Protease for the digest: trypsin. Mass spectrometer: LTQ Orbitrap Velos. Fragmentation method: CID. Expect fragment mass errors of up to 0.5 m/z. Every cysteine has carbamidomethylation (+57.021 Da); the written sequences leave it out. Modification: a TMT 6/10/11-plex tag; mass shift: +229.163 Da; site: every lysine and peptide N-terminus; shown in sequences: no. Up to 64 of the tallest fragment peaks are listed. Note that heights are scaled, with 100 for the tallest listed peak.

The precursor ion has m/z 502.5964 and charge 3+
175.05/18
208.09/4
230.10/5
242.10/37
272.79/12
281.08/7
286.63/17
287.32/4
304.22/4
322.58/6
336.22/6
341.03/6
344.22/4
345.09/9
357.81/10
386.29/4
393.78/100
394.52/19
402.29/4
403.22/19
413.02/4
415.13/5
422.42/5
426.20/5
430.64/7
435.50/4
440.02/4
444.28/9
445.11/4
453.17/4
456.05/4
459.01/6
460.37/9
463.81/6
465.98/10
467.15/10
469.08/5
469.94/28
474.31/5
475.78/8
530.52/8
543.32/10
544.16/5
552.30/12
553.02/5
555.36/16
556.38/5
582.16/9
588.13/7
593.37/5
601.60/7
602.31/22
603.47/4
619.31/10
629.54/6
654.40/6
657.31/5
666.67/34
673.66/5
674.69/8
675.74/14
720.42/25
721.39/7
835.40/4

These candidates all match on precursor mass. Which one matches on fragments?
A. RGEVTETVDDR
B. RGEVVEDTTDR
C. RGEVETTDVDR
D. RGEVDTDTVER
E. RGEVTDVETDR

D = RGEVDTDTVER. Looking at matched b and y ions, we get 6 for A, 7 for B, 6 for C, 14 for D and 8 for E.

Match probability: 99%
Peak assignments: y1 175.05 | b3++ 286.63 | y2 304.22 | b5++ 393.78 | y3 403.22 | b6++ 444.28 | b8-H2O++ 543.32 | b3-NH3 555.36 | b3-NH3 iso1 556.38 | b9++ or y5-NH3 602.31 | y5 619.31 | b4-NH3 654.40 | b10++ 666.67 | y6 720.42 | y6 iso1 721.39 | y7 835.40